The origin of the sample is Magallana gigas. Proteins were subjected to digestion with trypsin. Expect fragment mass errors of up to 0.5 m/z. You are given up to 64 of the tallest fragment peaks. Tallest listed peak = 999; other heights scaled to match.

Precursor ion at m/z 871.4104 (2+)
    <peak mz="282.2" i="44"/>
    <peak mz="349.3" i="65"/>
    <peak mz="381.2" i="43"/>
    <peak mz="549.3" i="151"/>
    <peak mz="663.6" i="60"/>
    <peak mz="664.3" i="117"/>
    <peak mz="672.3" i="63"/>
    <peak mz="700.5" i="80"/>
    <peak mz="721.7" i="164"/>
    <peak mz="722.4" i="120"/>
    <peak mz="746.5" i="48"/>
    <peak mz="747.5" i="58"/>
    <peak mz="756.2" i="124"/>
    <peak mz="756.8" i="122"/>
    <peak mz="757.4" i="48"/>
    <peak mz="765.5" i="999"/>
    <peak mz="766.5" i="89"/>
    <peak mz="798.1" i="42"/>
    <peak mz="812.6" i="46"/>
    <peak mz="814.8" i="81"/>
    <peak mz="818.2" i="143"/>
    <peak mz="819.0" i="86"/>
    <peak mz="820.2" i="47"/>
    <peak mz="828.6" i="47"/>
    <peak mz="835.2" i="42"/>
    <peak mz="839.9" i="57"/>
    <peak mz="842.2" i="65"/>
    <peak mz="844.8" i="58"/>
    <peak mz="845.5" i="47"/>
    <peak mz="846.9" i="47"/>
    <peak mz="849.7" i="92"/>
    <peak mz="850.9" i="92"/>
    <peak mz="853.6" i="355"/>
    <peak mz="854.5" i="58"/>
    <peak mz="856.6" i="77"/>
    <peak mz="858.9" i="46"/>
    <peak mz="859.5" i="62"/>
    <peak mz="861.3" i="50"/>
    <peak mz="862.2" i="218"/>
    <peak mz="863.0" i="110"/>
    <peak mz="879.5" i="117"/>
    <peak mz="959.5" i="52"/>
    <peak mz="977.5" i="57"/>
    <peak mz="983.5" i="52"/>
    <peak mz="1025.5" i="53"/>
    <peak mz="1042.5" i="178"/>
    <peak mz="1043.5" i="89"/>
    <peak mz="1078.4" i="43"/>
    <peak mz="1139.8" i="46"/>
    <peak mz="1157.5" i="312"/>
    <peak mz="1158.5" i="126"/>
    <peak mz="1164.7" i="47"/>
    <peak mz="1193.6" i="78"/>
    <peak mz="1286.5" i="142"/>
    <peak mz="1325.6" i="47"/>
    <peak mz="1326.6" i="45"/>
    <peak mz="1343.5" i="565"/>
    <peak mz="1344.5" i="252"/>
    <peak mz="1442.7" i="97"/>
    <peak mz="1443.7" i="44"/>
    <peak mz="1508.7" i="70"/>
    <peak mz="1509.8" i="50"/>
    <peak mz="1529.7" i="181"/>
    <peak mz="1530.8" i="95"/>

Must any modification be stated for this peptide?
No, there is none to report.

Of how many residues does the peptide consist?
Residues: 16.

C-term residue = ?
Lysine, symbol K.

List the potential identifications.
IVSVGEDYNTDSLDSK
Estimated probability: 99%

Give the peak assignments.
282.2  b3-H2O
349.3  y3
381.2  b4-H2O
549.3  y5
664.3  y6
700.5  b7
721.7  y13^2
747.5  y7-H2O
765.5  y7 or y14^2
814.8  y15^2
845.5  b8-H2O
862.2  prec-H2O^2
879.5  y8
959.5  b9-H2O
977.5  b9
1025.5  y9-NH3
1042.5  y9
1043.5  y9 isotope
1078.4  b10
1157.5  y10
1158.5  y10 isotope
1193.6  b11
1286.5  y11
1325.6  y12-H2O
1343.5  y12
1344.5  y12 isotope
1442.7  y13
1443.7  y13 isotope
1508.7  b14
1509.8  b14 isotope
1529.7  y14
1530.8  y14 isotope

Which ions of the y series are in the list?
y3, y5, y6, y8, y9, y10, y11, y12, y13, y14 and y15.

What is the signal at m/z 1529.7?
The m/z 1529.7 peak is y14, meaning the last 14 residues (SVGEDYNTDSLDSK), charge 1+.